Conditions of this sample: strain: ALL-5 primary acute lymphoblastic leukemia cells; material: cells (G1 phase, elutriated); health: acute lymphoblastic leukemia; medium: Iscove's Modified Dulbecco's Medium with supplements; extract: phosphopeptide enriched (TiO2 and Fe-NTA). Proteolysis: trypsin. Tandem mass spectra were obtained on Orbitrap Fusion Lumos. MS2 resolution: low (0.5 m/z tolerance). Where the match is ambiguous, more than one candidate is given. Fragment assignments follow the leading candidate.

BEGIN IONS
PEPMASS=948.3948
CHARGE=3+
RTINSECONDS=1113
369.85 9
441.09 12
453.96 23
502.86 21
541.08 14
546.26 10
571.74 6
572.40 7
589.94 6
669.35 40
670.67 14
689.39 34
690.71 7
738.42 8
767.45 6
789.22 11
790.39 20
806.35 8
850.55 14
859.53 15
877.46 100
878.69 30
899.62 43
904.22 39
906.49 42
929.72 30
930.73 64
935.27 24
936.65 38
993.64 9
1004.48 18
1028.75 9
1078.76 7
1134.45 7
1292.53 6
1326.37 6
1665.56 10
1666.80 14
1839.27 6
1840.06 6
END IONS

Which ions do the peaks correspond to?
441.09: y3 | 572.40: y4 | 669.35: y5 | 502.86: y8++ | 589.94: y10++ | 935.27: y16++ | 689.39: b5 | 790.39: b6 | 877.46: b7 | 1134.45: b9 | 1292.53: b11 | 738.42: y6-H3PO4 | 369.85: y6-H3PO4++ | 906.49: y8-H3PO4 | 541.08: y10-H3PO4++ | 859.53: b7-H2O | 1078.76: b19-H2O++ | 546.26: y9++ or a4 | 806.35: y15-H3PO4++ or y23-H3PO4+++ | 1004.48: y8 or b18++

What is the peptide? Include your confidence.
[TMT6plex]-VSTGDTSPC[Carbamidomethyl]GTEEDSSPAS[Phospho]PMHER
How sure: 95%